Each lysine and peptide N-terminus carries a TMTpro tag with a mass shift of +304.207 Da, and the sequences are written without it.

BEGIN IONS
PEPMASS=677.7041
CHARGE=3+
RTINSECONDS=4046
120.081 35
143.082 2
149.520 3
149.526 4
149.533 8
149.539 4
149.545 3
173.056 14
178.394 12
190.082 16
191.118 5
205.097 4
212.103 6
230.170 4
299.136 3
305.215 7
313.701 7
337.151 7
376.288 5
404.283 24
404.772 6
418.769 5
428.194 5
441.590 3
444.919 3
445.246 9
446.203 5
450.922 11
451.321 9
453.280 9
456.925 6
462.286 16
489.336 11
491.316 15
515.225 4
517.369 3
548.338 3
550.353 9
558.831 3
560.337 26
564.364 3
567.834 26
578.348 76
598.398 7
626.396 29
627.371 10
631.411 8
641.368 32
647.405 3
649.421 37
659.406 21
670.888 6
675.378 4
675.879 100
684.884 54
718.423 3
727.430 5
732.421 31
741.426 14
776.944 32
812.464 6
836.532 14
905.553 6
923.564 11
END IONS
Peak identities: 190.082 y2 +GN, 337.151 y3 +F, 489.336 b2 +AL, 626.396 b3 +H, 313.701 b3(2+), 836.532 b5 +PI, 418.769 b5(2+), 923.564 b6 +S, 462.286 b6(2+), 567.834 b8(2+) +PN, 641.368 b9(2+) +F, 684.884 b10(2+) +S, 741.426 b11(2+) +I, 776.944 b12(2+) +A, 812.464 b13(2+) +A, 173.056 y2-NH3, 905.553 b6-H2O, 453.280 b6-H2O(2+), 558.831 b8-H2O(2+), 675.879 b10-H2O(2+), 732.421 b11-H2O(2+), 598.398 a3, 143.082 internal-AA, 205.097 internal-FG, 212.103 internal-PN, 299.136 internal-SPN, 446.203 internal-SPNF, 120.081 imm. F, 305.215 cleaved tag
Likeliest peptide: ALHPISPNFSIAAAFGN (confidence 0.99)
Mods: only the fixed ones | Mass error: -0.3 ppm | Intensity explained: 59% | Backbone bonds with an ion: 12 of 16 | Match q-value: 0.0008 | From protein: Fructose-bisphosphate aldolase (FBA1, P14540) | Measured neutral mass: 2030.090 Da | Peptide ends: one end was not made by the enzyme

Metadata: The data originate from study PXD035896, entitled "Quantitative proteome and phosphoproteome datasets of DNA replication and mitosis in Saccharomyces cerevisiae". The sample analysed here came from Saccharomyces cerevisiae. Conditions of this sample: strain: W303; material: cells; genotype: wild type; medium: YEPD (yeast extract, peptone, glucose); method: TMT isobaric labelling. Proteins were cut into peptides with trypsin. Note that fragmentation was by HCD.